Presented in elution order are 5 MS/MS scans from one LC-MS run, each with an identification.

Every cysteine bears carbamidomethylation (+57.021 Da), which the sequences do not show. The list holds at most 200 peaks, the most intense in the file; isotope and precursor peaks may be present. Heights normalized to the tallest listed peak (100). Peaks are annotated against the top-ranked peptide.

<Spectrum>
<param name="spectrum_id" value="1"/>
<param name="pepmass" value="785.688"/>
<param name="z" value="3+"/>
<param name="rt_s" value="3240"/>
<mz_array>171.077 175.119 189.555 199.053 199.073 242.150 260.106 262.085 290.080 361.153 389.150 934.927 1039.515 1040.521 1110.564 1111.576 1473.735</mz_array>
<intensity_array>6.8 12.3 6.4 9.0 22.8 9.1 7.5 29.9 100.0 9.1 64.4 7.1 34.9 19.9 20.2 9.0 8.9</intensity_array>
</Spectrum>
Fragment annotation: y1 +R = 175.119, y10 = 1039.515, y11 +A = 1110.564, b2 +CE = 290.080, b3 +V = 389.150, a2 = 262.085, a3 = 361.153, int. VC = 260.106, y10 iso1 = 1040.521, y11 iso1 = 1111.576
Interpretation: CEVVCFSPEHAGSFGTQSVTR - 90%
Backbone bonds with an ion: 5 of 20
Neutral mass: 2354.042 Da

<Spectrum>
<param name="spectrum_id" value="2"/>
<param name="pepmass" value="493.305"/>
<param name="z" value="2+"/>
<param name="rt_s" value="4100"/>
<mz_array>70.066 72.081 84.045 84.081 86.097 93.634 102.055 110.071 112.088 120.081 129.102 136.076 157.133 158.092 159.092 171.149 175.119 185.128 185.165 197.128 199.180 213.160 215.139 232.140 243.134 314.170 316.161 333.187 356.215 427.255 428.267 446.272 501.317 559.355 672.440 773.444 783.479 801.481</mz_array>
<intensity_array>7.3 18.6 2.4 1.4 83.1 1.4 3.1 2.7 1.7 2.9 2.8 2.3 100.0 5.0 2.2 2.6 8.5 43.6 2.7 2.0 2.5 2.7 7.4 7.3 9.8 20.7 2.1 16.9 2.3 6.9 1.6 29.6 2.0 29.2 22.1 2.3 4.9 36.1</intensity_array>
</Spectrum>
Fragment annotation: y1 +R = 175.119, y2 +G = 232.140, y3 +T = 333.187, y4 +L = 446.272, y5 +L = 559.355, y6 +L = 672.440, y7 +E = 801.481, b2 +AI = 185.128, b3 +E = 314.170, b4 +L = 427.255, y1-NH3 = 158.092, y3-NH3 = 316.161, y7-H2O = 783.479, a2 = 157.133, int. LT-H2O = 197.128, int. LT = 215.139, int. IE = 243.134, int. IEL = 356.215, imm E-H2O = 84.045, imm L/I = 86.097, imm E = 102.055, imm R-NH3 = 112.088
Interpretation: AIELLLTGR - 99%
Backbone bonds with an ion: 7 of 8
Neutral mass: 984.595 Da

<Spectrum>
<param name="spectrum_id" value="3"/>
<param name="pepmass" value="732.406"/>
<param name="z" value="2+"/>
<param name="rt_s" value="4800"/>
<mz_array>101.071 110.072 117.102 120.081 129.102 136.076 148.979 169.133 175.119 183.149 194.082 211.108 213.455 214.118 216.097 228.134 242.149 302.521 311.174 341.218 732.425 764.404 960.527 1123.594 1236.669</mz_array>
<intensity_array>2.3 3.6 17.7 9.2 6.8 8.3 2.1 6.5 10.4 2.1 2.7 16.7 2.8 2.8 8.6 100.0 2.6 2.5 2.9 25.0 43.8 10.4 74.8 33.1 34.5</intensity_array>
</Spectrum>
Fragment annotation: y1 +R = 175.119, y7 = 764.404, y9 +PV = 960.527, y10 +Y = 1123.594, y11 +I = 1236.669, b2 +VQ = 228.134, b3 +I = 341.218, b2-NH3 = 211.108, int. VN = 214.118, int. QI = 242.149, int. PVN = 311.174, imm Q = 101.071, imm F = 120.081, imm Y = 136.076
Interpretation: VQIYPVNFALSGR - 90%
Backbone bonds with an ion: 5 of 12
Neutral mass: 1462.797 Da

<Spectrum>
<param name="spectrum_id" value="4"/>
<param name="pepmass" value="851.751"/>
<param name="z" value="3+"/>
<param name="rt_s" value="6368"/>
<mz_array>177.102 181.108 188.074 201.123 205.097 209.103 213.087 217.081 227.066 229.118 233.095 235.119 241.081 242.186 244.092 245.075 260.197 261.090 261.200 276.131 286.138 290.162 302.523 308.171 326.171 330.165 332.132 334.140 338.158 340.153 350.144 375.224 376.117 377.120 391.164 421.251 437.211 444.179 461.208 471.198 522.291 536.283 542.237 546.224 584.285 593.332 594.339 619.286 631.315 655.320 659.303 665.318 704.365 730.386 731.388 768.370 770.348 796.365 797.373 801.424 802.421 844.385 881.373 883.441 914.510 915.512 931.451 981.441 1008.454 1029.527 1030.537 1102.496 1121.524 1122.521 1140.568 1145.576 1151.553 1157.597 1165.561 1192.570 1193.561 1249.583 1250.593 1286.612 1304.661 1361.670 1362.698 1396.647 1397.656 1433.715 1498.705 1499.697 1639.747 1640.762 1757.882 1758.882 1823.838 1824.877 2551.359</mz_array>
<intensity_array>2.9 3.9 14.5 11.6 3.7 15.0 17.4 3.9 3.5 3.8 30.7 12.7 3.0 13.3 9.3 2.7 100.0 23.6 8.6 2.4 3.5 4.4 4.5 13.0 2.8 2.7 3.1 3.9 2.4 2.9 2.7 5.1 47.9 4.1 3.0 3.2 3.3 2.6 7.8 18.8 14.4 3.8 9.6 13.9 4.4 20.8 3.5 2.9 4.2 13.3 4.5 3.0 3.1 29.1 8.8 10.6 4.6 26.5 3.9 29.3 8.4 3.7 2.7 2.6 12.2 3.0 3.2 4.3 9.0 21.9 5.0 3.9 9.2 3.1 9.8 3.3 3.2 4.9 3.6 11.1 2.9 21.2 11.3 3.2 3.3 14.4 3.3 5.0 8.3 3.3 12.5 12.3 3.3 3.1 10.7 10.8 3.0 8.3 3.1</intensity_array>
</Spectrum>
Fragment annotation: y2 +LK = 260.197, y3 +D = 375.224, y4 +F = 522.291, y5 +A = 593.332, y6 +H = 730.386, y7 +A = 801.424, y8 +L = 914.510, y9 +D = 1029.527, y10 +Q = 1157.597, y11 +F = 1304.661, y12 +G = 1361.670, y16 = 1757.882, b2 +ME = 261.090, b3 +D = 376.117, b5 +IG = 546.224, b6 +I = 659.303, b7 +H = 796.365, b9 +PD = 1008.454, b10 +I = 1121.524, b11 +A = 1192.570, b12 +G = 1249.583, b13 +F = 1396.647, b15 +QD = 1639.747, b17 +LA = 1823.838, y2-H2O = 242.186, y10-NH3 = 1140.568, b4-H2O = 471.198, a2 = 233.095, a6 = 631.315, a7 = 768.370, int. GF-CO = 177.102, int. AH-CO = 181.108, int. DI-CO = 201.123, int. GF = 205.097, int. AH = 209.103, int. PD = 213.087, int. ED-CO = 217.081, int. ED-H2O = 227.066, int. DI = 229.118, int. HP = 235.119, int. QD = 244.092, int. ED = 245.075, int. FQ = 276.131, int. DIG = 286.138, int. GIH = 308.171, int. PDI = 326.171, int. AFD = 334.140, int. HPD = 350.144, int. FQD = 391.164, int. DLAH = 437.211, y2 iso1 = 261.200, b3 iso1 = 377.120, y5 iso1 = 594.339, y6 iso1 = 731.388, b7 iso1 = 797.373, y7 iso1 = 802.421, y8 iso1 = 915.512, y9 iso1 = 1030.537, b10 iso1 = 1122.521, b12 iso1 = 1250.593, b13 iso1 = 1397.656, b15 iso1 = 1640.762, y16 iso1 = 1758.882
Interpretation: MEDIGIHPDIAGFQDLAHAFDLK - 99%
Backbone bonds with an ion: 18 of 22
Neutral mass: 2552.231 Da

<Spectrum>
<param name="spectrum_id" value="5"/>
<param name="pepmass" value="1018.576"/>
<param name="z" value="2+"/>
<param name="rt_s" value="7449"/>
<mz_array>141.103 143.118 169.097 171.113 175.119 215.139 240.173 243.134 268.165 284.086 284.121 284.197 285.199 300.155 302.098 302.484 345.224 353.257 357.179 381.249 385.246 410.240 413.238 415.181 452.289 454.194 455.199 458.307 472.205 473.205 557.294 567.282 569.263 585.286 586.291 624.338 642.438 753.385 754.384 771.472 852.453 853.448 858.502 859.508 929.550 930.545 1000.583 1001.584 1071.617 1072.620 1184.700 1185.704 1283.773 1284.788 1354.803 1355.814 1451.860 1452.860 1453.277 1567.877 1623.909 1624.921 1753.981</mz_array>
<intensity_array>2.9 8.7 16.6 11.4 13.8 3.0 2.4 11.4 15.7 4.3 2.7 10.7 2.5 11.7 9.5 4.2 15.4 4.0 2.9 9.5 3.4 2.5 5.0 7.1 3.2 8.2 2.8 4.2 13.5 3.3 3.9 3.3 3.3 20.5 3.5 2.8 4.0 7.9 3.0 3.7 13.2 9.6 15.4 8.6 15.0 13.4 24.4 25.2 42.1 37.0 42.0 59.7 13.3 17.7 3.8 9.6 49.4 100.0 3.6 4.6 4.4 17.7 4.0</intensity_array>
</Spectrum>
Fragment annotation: y1 +R = 175.119, y3 +GI = 345.224, y4 +I = 458.307, y6 +AL = 642.438, y7 +E = 771.472, y8 +S = 858.502, y9 +A = 929.550, y10 +A = 1000.583, y11 +A = 1071.617, y12 +L = 1184.700, y13 +V = 1283.773, y14 +A = 1354.803, y15 +P = 1451.860, y17 +GD = 1623.909, b2 +LG = 171.113, b3 +I = 284.197, b4 +E = 413.238, b6 +GD = 585.286, b8 +PA = 753.385, b9 +V = 852.453, b6-H2O = 567.282, a2 = 143.118, a4 = 385.246, a6 = 557.294, int. PA-CO = 141.103, int. PA = 169.097, int. IE-CO = 215.139, int. IE = 243.134, int. PAV = 268.165, int. EGD-H2O = 284.086, int. GIE = 300.155, int. EGD = 302.098, int. GIEG = 357.179, int. PAVL = 381.249, int. IEGD = 415.181, int. PAVLA = 452.289, b3 iso1 = 285.199, b6 iso1 = 586.291, b8 iso1 = 754.384, b9 iso1 = 853.448, y8 iso1 = 859.508, y10 iso1 = 1001.584, y11 iso1 = 1072.620, y12 iso1 = 1185.704
Interpretation: LGIEGDPAVLAAASEALIGIR - 99%
Backbone bonds with an ion: 16 of 20
Neutral mass: 2035.137 Da

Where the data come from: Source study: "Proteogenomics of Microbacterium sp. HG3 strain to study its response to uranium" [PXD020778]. Derived from Microbacterium sp. Sample details: strain: HG3. Protease for the digest: trypsin. Instrument of acquisition: Q Exactive HF.